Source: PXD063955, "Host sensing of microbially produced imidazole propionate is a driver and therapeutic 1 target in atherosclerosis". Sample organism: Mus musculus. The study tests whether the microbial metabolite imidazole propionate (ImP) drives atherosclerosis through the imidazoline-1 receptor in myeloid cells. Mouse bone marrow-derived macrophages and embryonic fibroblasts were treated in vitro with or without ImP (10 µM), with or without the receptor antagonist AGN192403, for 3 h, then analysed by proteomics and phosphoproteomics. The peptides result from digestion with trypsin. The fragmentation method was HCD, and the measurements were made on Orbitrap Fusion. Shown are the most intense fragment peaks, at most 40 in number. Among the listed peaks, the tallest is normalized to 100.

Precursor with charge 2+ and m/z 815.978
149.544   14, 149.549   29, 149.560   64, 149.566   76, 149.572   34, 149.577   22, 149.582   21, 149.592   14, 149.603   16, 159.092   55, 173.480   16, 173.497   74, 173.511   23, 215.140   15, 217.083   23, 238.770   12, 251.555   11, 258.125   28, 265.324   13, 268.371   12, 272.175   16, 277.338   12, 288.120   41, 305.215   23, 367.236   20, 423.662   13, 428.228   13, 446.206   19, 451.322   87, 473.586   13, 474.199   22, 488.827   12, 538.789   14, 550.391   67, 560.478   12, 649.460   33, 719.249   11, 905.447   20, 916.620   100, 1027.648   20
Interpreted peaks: 916.620 y6 | 451.322 y1 | 550.391 y2 | 159.092 W immonium | 288.120 b3 | 649.460 y3 | 305.215 cleaved tag | 217.083 b2 | 474.199 b4 | 367.236 internal-PGIV | 1027.648 y7-NH3 | 446.206 a4
Possible identities:
#1 TDAWLQPGIVVK[TMTpro] (confident)
Formula: C70[13C]7H124N16[15N]2O20; Calculated mass: 1629.9415 Da; Explained intensity: 45%; Bond coverage: 7 of 11; From protein: DNA/RNA-binding protein KIN17 (Kin, Q8K339); Residues: 275-286; Organism: Mus musculus; Precursor neutral mass: 1629.941 Da; Order not fixed by the main ion series: T1-D2, L5-Q6, P7-I9